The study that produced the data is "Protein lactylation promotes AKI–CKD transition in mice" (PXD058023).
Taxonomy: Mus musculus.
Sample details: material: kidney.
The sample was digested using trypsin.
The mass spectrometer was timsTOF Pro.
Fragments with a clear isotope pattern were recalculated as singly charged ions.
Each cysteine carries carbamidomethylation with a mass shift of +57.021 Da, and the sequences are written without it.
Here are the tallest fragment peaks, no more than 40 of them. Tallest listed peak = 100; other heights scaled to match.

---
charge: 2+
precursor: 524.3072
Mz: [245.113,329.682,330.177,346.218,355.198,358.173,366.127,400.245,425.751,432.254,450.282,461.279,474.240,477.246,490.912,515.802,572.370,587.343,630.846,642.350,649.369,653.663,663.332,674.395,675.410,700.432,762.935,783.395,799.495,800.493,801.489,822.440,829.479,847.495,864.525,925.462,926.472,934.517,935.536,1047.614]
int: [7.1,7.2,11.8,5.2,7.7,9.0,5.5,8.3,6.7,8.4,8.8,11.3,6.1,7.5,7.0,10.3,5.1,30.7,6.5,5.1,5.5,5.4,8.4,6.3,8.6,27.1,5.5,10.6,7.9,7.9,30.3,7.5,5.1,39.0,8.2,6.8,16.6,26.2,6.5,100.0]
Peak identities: {"330.177": "b3-H2O", "355.198": "y3-H2O", "461.279": "b4", "515.802": "precursor-NH3++", "587.343": "y4", "675.410": "b5", "700.432": "y5", "829.479": "y6-H2O", "847.495": "y6", "934.517": "y7", "1047.614": "precursor"}
Peptide: LSFLK[+86.0368]EPK (90%)
PTMs: hydroxyisobutyrylation on K5
Formula: C50H82N10O14
Mass error: -1.3 ppm
Matched intensity: 54%
Organism: Mus musculus
Order taken from the database: E6-K8